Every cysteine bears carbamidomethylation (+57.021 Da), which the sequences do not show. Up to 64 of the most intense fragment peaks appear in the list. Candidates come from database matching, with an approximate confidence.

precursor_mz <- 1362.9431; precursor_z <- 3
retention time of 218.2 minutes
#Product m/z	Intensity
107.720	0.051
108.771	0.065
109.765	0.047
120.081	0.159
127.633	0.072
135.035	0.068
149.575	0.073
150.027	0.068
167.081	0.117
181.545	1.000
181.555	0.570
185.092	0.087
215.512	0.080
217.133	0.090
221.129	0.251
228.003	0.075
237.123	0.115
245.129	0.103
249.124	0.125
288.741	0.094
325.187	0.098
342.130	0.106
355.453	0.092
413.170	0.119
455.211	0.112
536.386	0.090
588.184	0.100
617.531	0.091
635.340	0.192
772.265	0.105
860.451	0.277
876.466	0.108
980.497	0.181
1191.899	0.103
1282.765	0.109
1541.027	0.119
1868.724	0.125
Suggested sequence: NLPFPTYFPDGDEEELPEDLYDENVCQPGAPSITFA
ID confidence: 0.60
Other possibilities: something unlisted - 0.40
Neutral mass: 4085.807 Da
Assignments:
immonium F	120.081
y2	237.123
b3	325.187
y6	635.340
y9	860.451
b8	980.497

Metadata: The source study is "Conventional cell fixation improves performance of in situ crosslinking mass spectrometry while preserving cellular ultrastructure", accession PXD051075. The study covers Escherichia coli and Homo sapiens. Sample details: strain: A549; material: cells; treatment: no fixation; dose: 1 mM labeling reagent; time: 30 min labeling; medium: Ham's F-12K with 10% FBS. Peptides were produced with trypsin as the protease. Fragment spectra were generated by HCD and measured on Orbitrap Eclipse.